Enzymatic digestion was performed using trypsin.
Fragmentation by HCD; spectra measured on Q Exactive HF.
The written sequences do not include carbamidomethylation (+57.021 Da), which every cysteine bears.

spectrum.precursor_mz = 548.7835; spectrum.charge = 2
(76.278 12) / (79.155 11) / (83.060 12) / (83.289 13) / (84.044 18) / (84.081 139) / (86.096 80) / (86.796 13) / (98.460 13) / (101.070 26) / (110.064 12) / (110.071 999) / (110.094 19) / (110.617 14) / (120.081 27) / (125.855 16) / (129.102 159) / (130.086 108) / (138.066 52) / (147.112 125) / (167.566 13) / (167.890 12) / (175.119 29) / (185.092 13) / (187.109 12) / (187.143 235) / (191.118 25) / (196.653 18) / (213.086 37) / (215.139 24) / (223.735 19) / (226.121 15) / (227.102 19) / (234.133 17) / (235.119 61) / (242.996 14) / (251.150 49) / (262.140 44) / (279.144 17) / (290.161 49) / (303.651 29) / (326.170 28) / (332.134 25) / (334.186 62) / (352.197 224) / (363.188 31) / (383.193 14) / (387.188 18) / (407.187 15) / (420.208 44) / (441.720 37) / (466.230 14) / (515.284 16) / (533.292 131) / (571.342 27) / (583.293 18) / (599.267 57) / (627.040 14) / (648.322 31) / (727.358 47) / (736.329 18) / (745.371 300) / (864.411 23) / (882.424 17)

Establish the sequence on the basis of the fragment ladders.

The precursor's neutral mass is 1095.552 Da, given m/z 548.7835 and charge 2+.

From a start of water plus a proton (19.018), the y ions read from the C-terminal end:
y1 147.112: +128.094 = K
y2 262.140: +115.028 = D
y3 363.188: +101.048 = T
y4 420.208: +57.020 = G
y5 533.292: +113.084 = L/I
y6 648.322: +115.030 = D
y7 745.371: +97.049 = P
y8 882.424: +137.053 = H
Remaining mass between the last y ion and MH+: 214.14 = a gap consistent with L/I + T

From the N-terminus, the b series, with one proton (1.007) as its origin:
b2 215.139: +214.132 = a gap consistent with L/I + T
b3 352.197: +137.058 = H

Sequence with mass gaps: (214.132 Da)HPDLGTDK. Leu and Ile weigh the same, so both are written L.

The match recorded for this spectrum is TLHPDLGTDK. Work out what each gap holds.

214.132 = TL (calculated 214.132)
Total: 1095.556 Da calculated, 1095.552 Da from the precursor.

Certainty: firm
Assignments:
147.112	y1
262.140	y2
363.188	y3
420.208	y4
533.292	y5
648.322	y6
745.371	y7
882.424	y8
441.720	y8 2+
215.139	b2
352.197	b3
129.102	y1-H2O
130.086	y1-NH3
515.284	y5-H2O
727.358	y7-H2O
334.186	b3-H2O
187.143	a2
185.092	int PD-CO
213.086	int PD
235.119	int HP
251.150	int LH
326.170	int PDL
383.193	int PDLG
387.188	int DLGT
599.267	int PDLGTD
84.081	imm K-NH3
86.096	imm L/I
110.071	imm H